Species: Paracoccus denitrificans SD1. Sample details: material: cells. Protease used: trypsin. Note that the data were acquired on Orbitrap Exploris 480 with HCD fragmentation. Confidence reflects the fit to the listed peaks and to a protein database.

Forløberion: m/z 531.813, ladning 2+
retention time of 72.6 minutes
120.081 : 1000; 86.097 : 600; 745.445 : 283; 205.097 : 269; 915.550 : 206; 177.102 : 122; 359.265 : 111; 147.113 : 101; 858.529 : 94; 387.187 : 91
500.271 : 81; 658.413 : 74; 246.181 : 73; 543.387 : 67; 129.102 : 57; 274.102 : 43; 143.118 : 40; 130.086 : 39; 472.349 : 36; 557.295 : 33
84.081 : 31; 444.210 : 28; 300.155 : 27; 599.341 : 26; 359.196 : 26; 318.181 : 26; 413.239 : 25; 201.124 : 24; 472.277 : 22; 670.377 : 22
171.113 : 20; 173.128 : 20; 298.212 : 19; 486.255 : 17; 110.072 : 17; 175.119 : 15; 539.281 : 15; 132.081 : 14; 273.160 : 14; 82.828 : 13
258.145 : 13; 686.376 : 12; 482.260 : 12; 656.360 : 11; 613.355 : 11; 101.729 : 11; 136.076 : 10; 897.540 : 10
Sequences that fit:
#1 FGLSDAILVK	very high, 99%
PTMs: none
Molecular formula: C50H83N11O14
Monoisotopic mass: 1061.6121 Da
Matched intensity: 90%
Cleavages seen: 9 of 9
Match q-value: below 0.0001
Order taken from the database: none
Peak annotations:
120.081 : 1000 Imm-F; 86.097 : 600 Imm-L/I; 745.445 : 283 y7; 205.097 : 269 b2; 915.550 : 206 y9; 177.102 : 122 a2; 359.265 : 111 y3; 147.113 : 101 y1; 858.529 : 94 y8; 387.187 : 91 int(LSDA)
500.271 : 81 ?; 658.413 : 74 y6; 246.181 : 73 y2; 543.387 : 67 y5; 129.102 : 57 y1-H2O; 274.102 : 43 int(SDA); 143.118 : 40 int(GL-CO); 130.086 : 39 y1-NH3; 472.349 : 36 y4; 557.295 : 33 ?
84.081 : 31 Imm-K-NH3; 444.210 : 28 ?; 300.155 : 27 int(DAI); 599.341 : 26 ?; 359.196 : 26 ?; 318.181 : 26 b3; 413.239 : 25 int(DAIL); 201.124 : 24 int(LS); 472.277 : 22 ?; 670.377 : 22 ?
171.113 : 20 int(GL); 173.128 : 20 int(LS-CO); 298.212 : 19 int(AIL); 486.255 : 17 ?; 110.072 : 17 ?; 175.119 : 15 ?; 539.281 : 15 ?; 132.081 : 14 ?; 273.160 : 14 ?; 82.828 : 13 ?
258.145 : 13 int(GLS); 686.376 : 12 ?; 482.260 : 12 ?; 656.360 : 11 ?; 613.355 : 11 ?; 101.729 : 11 ?; 136.076 : 10 ?; 897.540 : 10 y9-H2O